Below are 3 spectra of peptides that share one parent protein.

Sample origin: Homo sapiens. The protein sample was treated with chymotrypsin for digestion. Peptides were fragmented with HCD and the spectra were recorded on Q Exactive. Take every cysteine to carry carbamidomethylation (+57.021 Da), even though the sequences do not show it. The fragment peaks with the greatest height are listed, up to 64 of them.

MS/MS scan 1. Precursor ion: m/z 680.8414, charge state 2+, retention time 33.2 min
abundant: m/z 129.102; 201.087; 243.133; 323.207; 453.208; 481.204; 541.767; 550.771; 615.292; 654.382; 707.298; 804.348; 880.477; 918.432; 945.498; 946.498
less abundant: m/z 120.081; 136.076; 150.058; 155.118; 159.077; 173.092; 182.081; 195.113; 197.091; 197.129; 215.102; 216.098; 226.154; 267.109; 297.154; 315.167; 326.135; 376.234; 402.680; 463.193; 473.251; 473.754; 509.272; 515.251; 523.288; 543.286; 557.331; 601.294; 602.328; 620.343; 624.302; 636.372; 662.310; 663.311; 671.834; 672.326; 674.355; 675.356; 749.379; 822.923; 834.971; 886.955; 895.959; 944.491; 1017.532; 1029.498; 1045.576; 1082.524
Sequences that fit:
1) (+42.01)-ATEHPEPPKAEL 99%
Fragment assignments:
557.33 y5
654.38 y6
880.48 y8
1017.53 y9
509.27 y9++
215.10 b2
481.20 b4
707.30 b6
804.35 b7
402.68 b7++
1029.50 b9
515.25 b9++
550.77 b10++
615.29 b11++
243.13 y2-H2O
636.37 y6-H2O
197.09 b2-H2O
326.14 b3-H2O
463.19 b4-H2O
1082.52 b10-H2O
541.77 b10-H2O++
453.21 a4
671.83 precursor-H2O++
672.33 precursor-NH3++
173.09 int. AE-CO
195.11 int. PP
201.09 int. AE
226.15 int. PK
267.11 int. EH
323.21 int. PPK
523.29 int. PPKAE
620.34 int. PEPPKA

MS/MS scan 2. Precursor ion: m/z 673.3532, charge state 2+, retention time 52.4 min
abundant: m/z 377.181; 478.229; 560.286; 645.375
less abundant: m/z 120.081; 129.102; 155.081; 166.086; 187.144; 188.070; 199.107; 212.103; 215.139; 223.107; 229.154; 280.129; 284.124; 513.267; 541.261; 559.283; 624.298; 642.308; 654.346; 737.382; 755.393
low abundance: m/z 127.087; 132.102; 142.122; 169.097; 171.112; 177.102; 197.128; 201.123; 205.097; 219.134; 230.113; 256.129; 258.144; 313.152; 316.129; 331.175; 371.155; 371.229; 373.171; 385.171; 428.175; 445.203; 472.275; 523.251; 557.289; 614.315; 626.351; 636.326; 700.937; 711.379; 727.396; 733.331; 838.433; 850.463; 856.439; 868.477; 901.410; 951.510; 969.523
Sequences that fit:
1) ITPADSGLITPGGF 99%
Fragment assignments:
166.09 y1
223.11 y2
280.13 y3
377.18 y4
478.23 y5
215.14 b2
642.31 b7
755.39 b8
868.48 b9
969.52 b10
205.10 y2-H2O
197.13 b2-H2O
624.30 b7-H2O
737.38 b8-H2O
850.46 b9-H2O
951.51 b10-H2O
187.14 a2
614.32 a7
727.40 a8
127.09 int. PG-CO
155.08 int. PG
169.10 int. PA
171.11 int. GL
199.11 int. TP
212.10 int. PGG
256.13 int. TPG
258.14 int. SGL
284.12 int. PAD
313.15 int. TPGG
371.16 int. PADS
371.23 int. SGLI
373.17 int. DSGL
385.17 int. TPAD
428.18 int. PADSG
541.26 int. PADSGL
120.08 imm(F)

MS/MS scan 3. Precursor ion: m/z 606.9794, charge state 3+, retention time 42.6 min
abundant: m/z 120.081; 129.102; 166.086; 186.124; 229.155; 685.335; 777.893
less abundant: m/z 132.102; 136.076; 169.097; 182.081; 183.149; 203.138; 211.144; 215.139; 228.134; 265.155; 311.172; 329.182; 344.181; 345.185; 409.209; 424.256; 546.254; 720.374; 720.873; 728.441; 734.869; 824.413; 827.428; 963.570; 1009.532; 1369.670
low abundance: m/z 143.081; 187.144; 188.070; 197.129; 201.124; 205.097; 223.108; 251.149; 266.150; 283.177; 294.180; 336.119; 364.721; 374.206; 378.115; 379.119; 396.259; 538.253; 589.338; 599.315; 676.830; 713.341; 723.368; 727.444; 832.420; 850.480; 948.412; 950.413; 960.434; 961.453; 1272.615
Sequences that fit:
1) GKPPVDETGKPLYGDVF 99%
Fragment assignments:
166.09 y1
265.16 y2
186.12 b2
283.18 b3
723.37 b7
824.41 b8
1009.53 b10
720.37 b14++
777.89 b15++
827.43 b16++
169.10 b2-NH3
266.15 b3-NH3
183.15 int. PL-CO
197.13 int. PV
211.14 int. PL
294.18 int. PPV
336.12 int. YGD
374.21 int. PLY
396.26 int. GKPL
409.21 int. PPVD
538.25 int. PPVDE
546.25 int. PLYGD
120.08 imm(F)
136.08 imm(Y)

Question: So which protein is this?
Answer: Splicing factor 3B subunit 2 (SF3B2, Q13435).

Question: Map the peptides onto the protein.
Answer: ATEHPEPPKAEL (2-13), GKPPVDETGKPLYGDVF (671-687), ITPADSGLITPGGF (738-751).

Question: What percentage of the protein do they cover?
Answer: Residues covered: 43; residues in the protein: 895; coverage: 5%.